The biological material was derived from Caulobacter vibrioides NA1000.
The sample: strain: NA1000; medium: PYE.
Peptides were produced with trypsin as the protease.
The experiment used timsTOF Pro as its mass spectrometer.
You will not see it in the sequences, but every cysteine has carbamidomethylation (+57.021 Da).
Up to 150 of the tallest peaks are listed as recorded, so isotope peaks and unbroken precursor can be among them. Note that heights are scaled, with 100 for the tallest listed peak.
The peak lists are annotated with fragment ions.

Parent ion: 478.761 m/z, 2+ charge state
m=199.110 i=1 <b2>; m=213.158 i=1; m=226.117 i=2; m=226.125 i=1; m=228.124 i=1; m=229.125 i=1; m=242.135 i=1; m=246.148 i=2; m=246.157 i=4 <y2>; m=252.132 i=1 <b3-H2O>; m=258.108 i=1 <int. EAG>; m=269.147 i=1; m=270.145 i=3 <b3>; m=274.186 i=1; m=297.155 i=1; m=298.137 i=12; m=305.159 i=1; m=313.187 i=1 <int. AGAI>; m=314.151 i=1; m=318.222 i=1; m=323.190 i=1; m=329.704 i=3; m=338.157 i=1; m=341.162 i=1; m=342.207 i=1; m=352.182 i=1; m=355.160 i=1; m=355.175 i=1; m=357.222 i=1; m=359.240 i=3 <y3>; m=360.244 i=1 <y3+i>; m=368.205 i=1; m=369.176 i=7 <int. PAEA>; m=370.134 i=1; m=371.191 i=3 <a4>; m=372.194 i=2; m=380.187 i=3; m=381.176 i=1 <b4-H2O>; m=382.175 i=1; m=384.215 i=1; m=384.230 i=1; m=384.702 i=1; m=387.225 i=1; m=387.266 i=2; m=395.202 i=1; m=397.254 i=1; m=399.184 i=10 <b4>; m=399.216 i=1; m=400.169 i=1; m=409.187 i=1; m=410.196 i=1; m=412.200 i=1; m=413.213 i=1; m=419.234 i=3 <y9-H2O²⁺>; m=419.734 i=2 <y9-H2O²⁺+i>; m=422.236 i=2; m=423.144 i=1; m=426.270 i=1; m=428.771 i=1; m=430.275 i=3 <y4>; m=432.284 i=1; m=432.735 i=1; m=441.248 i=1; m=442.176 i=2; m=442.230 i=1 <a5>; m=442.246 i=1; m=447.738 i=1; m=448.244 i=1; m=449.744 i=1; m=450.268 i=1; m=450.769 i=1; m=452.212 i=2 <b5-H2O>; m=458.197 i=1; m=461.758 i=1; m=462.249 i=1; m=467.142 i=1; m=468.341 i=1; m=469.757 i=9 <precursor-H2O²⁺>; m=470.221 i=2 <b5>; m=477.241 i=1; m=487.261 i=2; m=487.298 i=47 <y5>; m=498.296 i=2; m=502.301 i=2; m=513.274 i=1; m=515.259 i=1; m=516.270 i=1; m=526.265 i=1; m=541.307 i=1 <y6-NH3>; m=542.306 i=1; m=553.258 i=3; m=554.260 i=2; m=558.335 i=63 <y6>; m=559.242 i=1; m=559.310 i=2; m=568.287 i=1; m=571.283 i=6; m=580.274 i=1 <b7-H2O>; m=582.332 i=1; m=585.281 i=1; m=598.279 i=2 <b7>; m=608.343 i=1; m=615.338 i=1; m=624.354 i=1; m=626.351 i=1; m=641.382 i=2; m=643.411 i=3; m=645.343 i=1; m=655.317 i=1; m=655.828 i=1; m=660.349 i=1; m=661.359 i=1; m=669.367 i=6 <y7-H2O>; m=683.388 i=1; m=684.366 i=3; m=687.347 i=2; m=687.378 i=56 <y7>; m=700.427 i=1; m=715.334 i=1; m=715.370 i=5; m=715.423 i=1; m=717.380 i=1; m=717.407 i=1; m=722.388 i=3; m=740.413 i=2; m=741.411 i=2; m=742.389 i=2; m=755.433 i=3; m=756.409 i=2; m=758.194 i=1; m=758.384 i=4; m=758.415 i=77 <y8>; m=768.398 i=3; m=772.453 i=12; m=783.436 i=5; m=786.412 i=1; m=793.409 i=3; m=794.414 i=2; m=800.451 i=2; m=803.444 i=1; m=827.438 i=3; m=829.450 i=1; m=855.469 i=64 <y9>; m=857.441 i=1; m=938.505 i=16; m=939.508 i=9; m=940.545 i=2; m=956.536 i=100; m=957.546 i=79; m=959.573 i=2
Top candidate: TPAEAGAIAR
Probability correct: 99%
Formula: C40H69N13O14 | Monoisotopic mass: 955.5087 Da | Protein match: Sodium export permease protein (CCNA_03407, A0A0H3CBI4) | Location: 145-154 | Order not shown by the fragments: A9-R10